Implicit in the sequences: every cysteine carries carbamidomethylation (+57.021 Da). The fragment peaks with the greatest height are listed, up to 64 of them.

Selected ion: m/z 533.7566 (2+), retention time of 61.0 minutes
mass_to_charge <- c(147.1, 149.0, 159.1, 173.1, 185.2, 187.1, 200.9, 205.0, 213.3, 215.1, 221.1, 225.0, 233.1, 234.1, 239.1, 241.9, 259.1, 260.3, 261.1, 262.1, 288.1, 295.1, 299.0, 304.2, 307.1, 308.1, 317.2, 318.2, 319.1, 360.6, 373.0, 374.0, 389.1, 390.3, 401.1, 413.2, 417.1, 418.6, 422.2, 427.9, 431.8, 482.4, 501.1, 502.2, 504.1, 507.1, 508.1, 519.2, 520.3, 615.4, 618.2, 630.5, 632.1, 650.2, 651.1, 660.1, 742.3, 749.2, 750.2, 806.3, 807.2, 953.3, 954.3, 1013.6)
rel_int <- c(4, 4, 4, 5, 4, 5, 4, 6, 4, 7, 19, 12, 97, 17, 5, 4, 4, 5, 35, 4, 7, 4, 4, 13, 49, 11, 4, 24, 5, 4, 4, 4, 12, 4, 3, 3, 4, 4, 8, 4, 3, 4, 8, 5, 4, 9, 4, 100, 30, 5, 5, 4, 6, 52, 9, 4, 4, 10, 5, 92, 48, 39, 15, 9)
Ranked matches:
- IFGVMPDCK | 0.99
Explained intensity: 72%
Backbone bonds with an ion: 8 of 8
Neutral mass: 1065.499 Da
Fragment ions: 519.2: y(4)+; 233.1: a(2)+; 806.3: y(7)+; 650.2: y(5)+; 307.1: y(2)+; 807.2: y(7)+ isotope; 953.3: y(8)+; 261.1: b(2)+; 520.3: y(4)+ isotope; 318.2: b(3)+; 954.3: y(8)+ isotope; 389.1: a(4)+; 749.2: y(6)+; 651.1: y(5)+ isotope; 501.1: y(4)-H2O+; 422.2: y(3)+; 750.2: y(6)+ isotope; 147.1: y(1)+; 417.1: b(4)+; 742.3: b(7)-H2O+

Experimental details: The sample was prepared from Filifactor alocis. Plate-grown cells (FAA, anaerobic, 3 days) suspended in PBS, digested with PreOmics iST kit; nano-LC C18 (EASY-Spray) 110 min gradient, Orbitrap Fusion DDA, HCD ion trap MS/MS; pooled reference sample for Progenesis label-free quantification. Sample details: material: cells; medium: fastidious anaerobe agar; time: 3 days; extract: tryptic digest (PreOmics iST). The enzyme used for digestion was trypsin. Recorded with HCD fragmentation (instrument: Orbitrap Fusion). MS2 resolution: low (0.5 m/z tolerance).